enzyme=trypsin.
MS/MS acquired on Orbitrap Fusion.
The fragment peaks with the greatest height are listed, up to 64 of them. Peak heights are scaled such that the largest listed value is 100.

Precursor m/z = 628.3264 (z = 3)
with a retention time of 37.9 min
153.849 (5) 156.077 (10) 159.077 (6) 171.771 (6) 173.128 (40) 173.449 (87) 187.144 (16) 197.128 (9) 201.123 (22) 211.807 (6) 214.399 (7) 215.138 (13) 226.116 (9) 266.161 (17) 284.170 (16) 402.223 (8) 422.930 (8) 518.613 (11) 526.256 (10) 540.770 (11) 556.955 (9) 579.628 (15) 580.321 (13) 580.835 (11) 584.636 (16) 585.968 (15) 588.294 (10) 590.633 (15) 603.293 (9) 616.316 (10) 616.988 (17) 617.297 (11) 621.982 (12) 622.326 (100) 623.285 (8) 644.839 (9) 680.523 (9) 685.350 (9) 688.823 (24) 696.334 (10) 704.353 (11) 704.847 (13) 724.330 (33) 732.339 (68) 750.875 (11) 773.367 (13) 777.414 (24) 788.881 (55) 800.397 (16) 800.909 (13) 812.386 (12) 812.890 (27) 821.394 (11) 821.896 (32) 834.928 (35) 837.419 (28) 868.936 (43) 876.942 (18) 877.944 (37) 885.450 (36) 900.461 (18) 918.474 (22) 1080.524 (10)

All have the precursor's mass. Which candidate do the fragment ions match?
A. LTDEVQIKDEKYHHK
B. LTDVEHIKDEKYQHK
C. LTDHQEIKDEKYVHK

LTDHQEIKDEKYVHK, candidate C. Looking at matched b and y ions, we get 7 for A, 7 for B and 16 for C.

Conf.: very high, 99%
Ions assigned: 187.144 (a2), 197.128 (b2-H2O), 215.138 (b2), 266.161 (y2-H2O), 284.170 (y2), 402.223 (y6²⁺), 540.770 (b9²⁺), 580.321 (y9²⁺), 590.633 (y14³⁺), 622.326 (p-H2O³⁺), 644.839 (y10²⁺), 696.334 (a6), 724.330 (b6), 750.875 (b12²⁺), 777.414 (y12²⁺), 800.397 (b13²⁺), 834.928 (y13²⁺), 837.419 (b7), 868.936 (b14²⁺), 876.942 (y14-NH3²⁺), 885.450 (y14²⁺), 900.461 (y7-H2O), 918.474 (y7), 1080.524 (b9)